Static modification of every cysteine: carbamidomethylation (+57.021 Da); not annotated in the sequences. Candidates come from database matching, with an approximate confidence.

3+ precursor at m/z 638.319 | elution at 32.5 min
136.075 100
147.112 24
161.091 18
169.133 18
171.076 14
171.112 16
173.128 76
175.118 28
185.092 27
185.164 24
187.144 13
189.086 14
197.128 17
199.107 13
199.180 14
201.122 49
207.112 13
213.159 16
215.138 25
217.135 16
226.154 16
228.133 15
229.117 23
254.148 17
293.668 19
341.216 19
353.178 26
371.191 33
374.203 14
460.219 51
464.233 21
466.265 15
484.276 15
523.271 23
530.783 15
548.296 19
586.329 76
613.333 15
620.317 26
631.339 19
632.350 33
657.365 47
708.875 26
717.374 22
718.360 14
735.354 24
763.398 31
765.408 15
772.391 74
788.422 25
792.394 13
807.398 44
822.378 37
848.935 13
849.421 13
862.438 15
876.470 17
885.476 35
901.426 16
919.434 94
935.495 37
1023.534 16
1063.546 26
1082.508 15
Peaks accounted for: y(1) +K at 147.112 | y(4) +STE at 464.233 | y(6) +GV at 620.317 | y(7) +D at 735.354 | y(8) +S at 822.378 | y(9) +P at 919.434 | y(9)++ at 460.219 | b(2) +SI at 201.122 | y(9)-H2O at 901.426 | a(2) at 173.128 | PTATI internal at 484.276 | PTATIF internal at 631.339 | Y immonium at 136.075
Possible peptides: {"SIPTATIFYPSDGVSTEK": 0.90}
Formula: C86H133N19O30 | Theoretical neutral mass: 1911.9466 Da | Backbone bonds with an ion: 7 of 17 | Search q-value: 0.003 | From protein: transketolase (TKT, A0A8P0P403) | Neutral mass: 1911.935 Da | Order not fixed by the main ion series: S1-I2, P3-Y9, G13-V14, S15-E17
Likely co-fragmented peptide: SSPVVIDASTAIDAPSNLR/3 at m/z 638.34, with y(1) at 175.118 | b(4) at 371.191 | y(5) at 586.329 | y(6) at 657.365 | y(7) at 772.391 | y(8) at 885.476

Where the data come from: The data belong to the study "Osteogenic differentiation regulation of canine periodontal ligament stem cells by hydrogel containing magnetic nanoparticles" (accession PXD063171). Sampled organism(s): Canis lupus lupus. Sample details: material: periodontal ligament stem cells. Peptides were generated by digestion with trypsin. The instrument was Q Exactive.